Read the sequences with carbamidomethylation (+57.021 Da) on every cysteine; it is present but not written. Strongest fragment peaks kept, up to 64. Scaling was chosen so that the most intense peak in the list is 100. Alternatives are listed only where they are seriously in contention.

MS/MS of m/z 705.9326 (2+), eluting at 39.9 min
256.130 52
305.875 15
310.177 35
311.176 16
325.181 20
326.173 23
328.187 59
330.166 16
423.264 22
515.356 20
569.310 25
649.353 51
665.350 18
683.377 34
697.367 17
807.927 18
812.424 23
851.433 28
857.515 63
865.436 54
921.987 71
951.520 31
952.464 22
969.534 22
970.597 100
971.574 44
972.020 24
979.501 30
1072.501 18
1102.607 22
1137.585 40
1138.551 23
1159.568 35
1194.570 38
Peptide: VDLLINLDGLVVK
Confidence in the match: high
Next best: n/a
Mods: none
Elemental formula: C65H115N15O19
Calculated monoisotopic mass: 1409.8494 Da
Backbone bonds with an ion: 4 of 12
Protein: Uncharacterized protein (MXAN_0159, Q1DFY1)
Species: Myxococcus xanthus
Observed mass: 1409.851 Da
Residues whose order the peaks leave open: V1-L3, N6-D8, G9-K13
Assigned peaks:
256.130 52 unknown
305.875 15 unknown
310.177 35 b3-H2O+
311.176 16 unknown
325.181 20 unknown
326.173 23 unknown
328.187 59 b3+
330.166 16 unknown
423.264 22 b4-H2O+
515.356 20 y5+
569.310 25 unknown
649.353 51 unknown
665.350 18 unknown
683.377 34 unknown
697.367 17 unknown
807.927 18 unknown
812.424 23 unknown
851.433 28 unknown
857.515 63 y8+
865.436 54 unknown
921.987 71 unknown
951.520 31 unknown
952.464 22 unknown
969.534 22 unknown
970.597 100 y9+
971.574 44 unknown
972.020 24 unknown
979.501 30 unknown
1072.501 18 unknown
1102.607 22 unknown
1137.585 40 unknown
1138.551 23 unknown
1159.568 35 unknown
1194.570 38 unknown

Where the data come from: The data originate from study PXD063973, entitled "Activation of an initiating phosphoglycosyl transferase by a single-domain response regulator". Sample: Myxococcus xanthus DK 1622. Sample conditions: strain: DK1622 background; material: cells. Digestion of the proteins employed trypsin. The spectra come from Orbitrap Exploris 480, and fragmentation was by HCD.